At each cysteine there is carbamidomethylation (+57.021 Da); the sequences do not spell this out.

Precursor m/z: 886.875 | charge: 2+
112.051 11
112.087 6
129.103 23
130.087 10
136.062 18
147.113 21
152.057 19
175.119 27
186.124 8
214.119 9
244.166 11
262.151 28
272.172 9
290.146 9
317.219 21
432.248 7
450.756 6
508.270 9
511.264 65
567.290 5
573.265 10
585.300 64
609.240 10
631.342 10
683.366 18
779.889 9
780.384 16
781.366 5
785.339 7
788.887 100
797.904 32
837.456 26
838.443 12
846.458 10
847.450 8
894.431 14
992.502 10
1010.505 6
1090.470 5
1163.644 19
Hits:
* NVMIRS(ph)PT(ph)EPPESR: 90%
Formula: C67H115N21O29P2S
Calculated mass: 1771.7366 Da
Bonds covered: 4 of 13
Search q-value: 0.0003
Protein: Apopolysialoglycoprotein (NCU02006, Q7SFM6)
Location: 396-409
Protein's organism: Neurospora crassa
Neutral mass: 1771.735 Da
Order not fixed by the main ion series: N1-V2, M3-E9, P10-E12
Matched peaks:
175.119 → y1
262.151 → y2
585.300 → y5
214.119 → b2
567.290 → y5-H2O
894.431 → y8-H3PO4
683.366 → b6-H3PO4
1090.470 → b9-H3PO4
186.124 → a2
112.087 → imm(R-NH3)

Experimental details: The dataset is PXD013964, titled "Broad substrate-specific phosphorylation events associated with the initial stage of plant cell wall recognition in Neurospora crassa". Material from Neurospora crassa was analysed. Conditions of this sample: strain: FGSC 2489; genotype: wild type; medium: Vogel's salts, pre-grown on 2% sucrose; treatment: D-xylose; dose: 2 mM; time: 2 minute; extract: IMAC phosphopeptide enrichment. The digestion used trypsin. The instrument used was Q Exactive.